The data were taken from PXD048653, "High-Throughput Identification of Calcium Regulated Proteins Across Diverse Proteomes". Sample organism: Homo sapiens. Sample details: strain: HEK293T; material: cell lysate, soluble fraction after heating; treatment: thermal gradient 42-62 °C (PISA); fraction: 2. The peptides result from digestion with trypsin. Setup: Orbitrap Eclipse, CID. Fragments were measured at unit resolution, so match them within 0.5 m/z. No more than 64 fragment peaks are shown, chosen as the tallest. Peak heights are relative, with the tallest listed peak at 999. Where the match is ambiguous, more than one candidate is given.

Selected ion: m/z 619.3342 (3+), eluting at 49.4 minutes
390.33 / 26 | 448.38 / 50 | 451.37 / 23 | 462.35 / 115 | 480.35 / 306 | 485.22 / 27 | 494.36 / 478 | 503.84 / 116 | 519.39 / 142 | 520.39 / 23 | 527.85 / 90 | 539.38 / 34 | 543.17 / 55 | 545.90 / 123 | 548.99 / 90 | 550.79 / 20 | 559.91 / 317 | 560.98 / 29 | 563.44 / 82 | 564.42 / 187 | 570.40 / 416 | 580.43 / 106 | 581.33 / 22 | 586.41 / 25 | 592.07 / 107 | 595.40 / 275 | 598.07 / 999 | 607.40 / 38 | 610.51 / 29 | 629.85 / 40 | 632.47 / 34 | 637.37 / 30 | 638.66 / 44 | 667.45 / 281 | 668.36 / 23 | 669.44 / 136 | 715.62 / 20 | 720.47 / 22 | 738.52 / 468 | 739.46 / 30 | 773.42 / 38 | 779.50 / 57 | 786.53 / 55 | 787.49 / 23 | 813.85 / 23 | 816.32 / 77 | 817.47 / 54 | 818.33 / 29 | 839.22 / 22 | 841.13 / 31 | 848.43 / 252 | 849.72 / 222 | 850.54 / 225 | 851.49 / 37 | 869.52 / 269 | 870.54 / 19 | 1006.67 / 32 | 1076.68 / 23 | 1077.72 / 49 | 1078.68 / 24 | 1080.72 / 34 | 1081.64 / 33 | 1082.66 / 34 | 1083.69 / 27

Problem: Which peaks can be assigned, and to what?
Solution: y2 +K[TMTpro]E = 580.43; y3 +S = 667.45; y4 +A = 738.52; y5 +M = 869.52; y6 +H = 1006.67; y6^2+ = 503.84; y7 +A = 1077.72; y7^2+ = 539.38; y9^2+ +LM[Oxidation] = 669.44; b2 +[TMTpro]-VD = 519.39; b3 +L = 632.47; b4 +M[Oxidation] = 779.50; b5 +A = 850.54; b6^2+ +H = 494.36; b7^2+ +M = 559.91; b8^2+ +A = 595.40; b10^3+ +SK[TMTpro] = 570.40; y2-NH3 = 563.44; y4-H2O = 720.47; b2 M+1 = 520.39; y2 M+1 = 581.33; y3 M+1 = 668.36; y4 M+1 = 739.46; y5 M+1 = 870.54; y7 M+1 = 1078.68

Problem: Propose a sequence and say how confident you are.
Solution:
- [TMTpro]-VDLM[Oxidation]AHMASK[TMTpro]E [0.99]

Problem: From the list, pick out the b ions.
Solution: b2, b3, b4, b5, b6, b7, b8 and b10.